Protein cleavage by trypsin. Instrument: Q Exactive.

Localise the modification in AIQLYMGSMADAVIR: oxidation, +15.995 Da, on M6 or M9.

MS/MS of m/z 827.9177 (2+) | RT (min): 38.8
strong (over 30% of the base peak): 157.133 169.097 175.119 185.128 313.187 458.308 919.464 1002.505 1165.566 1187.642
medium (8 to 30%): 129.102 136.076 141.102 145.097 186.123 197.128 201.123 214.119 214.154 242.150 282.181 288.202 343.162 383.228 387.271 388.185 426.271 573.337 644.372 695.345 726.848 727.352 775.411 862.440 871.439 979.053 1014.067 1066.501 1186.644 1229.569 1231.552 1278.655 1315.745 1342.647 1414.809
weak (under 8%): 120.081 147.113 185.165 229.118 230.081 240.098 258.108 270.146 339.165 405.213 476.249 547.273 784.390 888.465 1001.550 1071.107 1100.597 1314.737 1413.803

The peptide is AIQLYM[+15.9949]GSMADAVIR; the site is M6. y7 at 775.411, y8 at 862.440 and y9 at 919.464 can be explained by M6 but not by M9.

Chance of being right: 99%
Marked peaks: y1 = 175.119 | y2 = 288.202 | y3 = 387.271 | y4 = 458.308 | y5 = 573.337 | y6 = 644.372 | y7 = 775.411 | y8 = 862.440 | y9 = 919.464 | y10 = 1066.501 | y11 = 1229.569 | y12 = 1342.647 | b2 = 185.128 | b3 = 313.187 | b4 = 426.271 | y10-CH4SO = 1002.505 | y11-CH4SO = 1165.566 | y12-CH4SO = 1278.655 | y13-H2O 2+ = 726.848 | a2 = 157.133 | int(IQ-CO) = 214.154 | int(IQ) = 242.150 | int(ADA) = 258.108 | int(QLY) = 405.213 | imm Y = 136.076 | y13-H2O 2+ M+1 = 727.352